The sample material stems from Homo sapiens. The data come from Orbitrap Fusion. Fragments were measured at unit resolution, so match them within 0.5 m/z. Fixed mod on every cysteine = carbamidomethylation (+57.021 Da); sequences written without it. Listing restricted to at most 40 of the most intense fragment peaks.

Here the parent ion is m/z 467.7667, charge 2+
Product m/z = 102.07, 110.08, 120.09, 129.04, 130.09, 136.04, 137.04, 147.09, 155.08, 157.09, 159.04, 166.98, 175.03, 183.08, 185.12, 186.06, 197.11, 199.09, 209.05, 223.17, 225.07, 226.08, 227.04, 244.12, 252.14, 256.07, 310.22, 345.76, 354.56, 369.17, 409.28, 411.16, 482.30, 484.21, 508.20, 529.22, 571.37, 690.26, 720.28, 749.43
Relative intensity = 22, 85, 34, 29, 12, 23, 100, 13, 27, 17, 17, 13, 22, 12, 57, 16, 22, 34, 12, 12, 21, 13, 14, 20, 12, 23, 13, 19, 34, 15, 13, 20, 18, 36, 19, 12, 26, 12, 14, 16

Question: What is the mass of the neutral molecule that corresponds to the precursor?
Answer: Applying (m/z − 1.00728) × 2 yields 933.519 Da.

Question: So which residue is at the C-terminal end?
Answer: Residue: lysine (K).

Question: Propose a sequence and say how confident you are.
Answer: LLHSPMTK(+8.01) [0.99]

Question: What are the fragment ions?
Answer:
155.08  y1
256.07  y2
484.21  y4
571.37  y5
354.56  y6^2
411.16  y7^2
227.04  b2
137.04  y1-H2O
369.17  y3-H2O
690.26  y6-H2O
209.05  b2-H2O
199.09  a2
110.08  H immonium